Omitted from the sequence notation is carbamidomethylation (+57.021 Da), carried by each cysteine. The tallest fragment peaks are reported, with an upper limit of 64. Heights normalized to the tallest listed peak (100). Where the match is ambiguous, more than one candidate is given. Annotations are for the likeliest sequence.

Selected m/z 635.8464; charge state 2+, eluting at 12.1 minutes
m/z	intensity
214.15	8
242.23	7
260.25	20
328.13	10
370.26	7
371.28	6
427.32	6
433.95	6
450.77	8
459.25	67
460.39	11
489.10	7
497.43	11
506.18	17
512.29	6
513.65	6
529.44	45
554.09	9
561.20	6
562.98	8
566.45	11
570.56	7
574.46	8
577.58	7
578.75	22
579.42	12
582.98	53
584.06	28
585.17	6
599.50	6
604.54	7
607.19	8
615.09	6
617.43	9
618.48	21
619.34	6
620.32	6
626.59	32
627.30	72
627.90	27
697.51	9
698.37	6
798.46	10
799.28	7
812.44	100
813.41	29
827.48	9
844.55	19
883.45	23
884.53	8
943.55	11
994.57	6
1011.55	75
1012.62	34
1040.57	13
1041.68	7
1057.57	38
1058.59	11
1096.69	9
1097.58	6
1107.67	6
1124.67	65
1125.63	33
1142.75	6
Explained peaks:
214.15  b2
242.23  y2-H2O
260.25  y2
328.13  b3
370.26  y3-H2O
427.32  b4
459.25  y4
460.39  y4 iso1
529.44  y9(2+)
574.46  y5
627.30  precursor-H2O(2+)
697.51  b6
812.44  b7
813.41  b7 iso1
827.48  y7-NH3
844.55  y7
883.45  b8
884.53  b8 iso1
943.55  y8
994.57  b9-NH3
1011.55  b9
1012.62  b9 iso1
1040.57  y9-NH3
1041.68  y9-NH3 iso1
1057.57  y9
1058.59  y9 iso1
1107.67  b10-NH3
1124.67  b10
1125.63  b10 iso1
Peptide: NVNVNRDAQIK 0.99
Formula: C52H91N19O18
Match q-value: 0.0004
Taxon: Bacillus subtilis
Neutral mass: 1269.678 Da

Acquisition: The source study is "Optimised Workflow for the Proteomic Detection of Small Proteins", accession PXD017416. The sample was sourced from Bacillus subtilis subsp. subtilis str. 168. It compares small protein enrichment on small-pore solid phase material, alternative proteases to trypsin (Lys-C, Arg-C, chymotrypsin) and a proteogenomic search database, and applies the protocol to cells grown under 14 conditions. Sample conditions: strain: 168 trp+; material: cells (intracellular proteins); extract: Lys-C digest; method: LTQ Orbitrap Elite, CID. The enzyme used for digestion was trypsin. Method used for fragmentation: CID. Fragments were measured at unit resolution, so match them within 0.5 m/z.